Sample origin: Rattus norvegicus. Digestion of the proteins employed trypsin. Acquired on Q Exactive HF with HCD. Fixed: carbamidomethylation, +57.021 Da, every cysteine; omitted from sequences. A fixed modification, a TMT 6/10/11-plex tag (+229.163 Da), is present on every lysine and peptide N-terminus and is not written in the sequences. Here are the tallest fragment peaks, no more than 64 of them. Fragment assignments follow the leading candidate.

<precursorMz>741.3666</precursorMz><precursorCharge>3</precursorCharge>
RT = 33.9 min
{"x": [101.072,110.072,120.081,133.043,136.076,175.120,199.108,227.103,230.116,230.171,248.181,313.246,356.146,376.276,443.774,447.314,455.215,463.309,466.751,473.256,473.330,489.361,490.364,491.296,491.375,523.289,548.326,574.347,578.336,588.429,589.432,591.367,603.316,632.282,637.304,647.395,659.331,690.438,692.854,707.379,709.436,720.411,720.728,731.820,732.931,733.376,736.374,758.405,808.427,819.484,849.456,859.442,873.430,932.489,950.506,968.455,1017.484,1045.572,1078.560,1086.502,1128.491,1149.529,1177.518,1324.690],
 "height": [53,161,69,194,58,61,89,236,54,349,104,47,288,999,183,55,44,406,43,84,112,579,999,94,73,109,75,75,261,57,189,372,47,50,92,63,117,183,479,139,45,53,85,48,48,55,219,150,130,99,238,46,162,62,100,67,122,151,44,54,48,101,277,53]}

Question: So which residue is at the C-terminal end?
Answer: That is lysine (K).

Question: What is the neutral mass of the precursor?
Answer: In daltons, 2221.078, from (m/z − 1.00728) × 3.

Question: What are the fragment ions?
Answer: 101.072 [imm. Q], 133.043 [imm. C(cam)], 230.171 [whole tag], 356.146 [int PEE], 376.276 [y1], 455.215 [int PEEV], 463.309 [y2], 473.256 [b2], 523.289 [y7(2+)], 574.347 [y3-NH3], 591.367 [y3], 659.331 [b3], 690.438 [y4], 758.405 [b4], 819.484 [y5], 873.430 [b5], 1017.484 [b7], 1045.572 [y7], 1149.529 [a8], 1177.518 [b8]

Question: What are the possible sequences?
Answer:
#1 QDWVDSGCPEEVQSK - 0.99

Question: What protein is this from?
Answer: Plexin domain containing 2 (Plxdc2, A0ABK0LUU7), residues 376 to 390.

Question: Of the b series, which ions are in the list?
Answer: b2, b3, b4, b5, b7 and b8.

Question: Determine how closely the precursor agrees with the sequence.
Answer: Against the calculated m/z of 741.3648, the error is +2.4 ppm.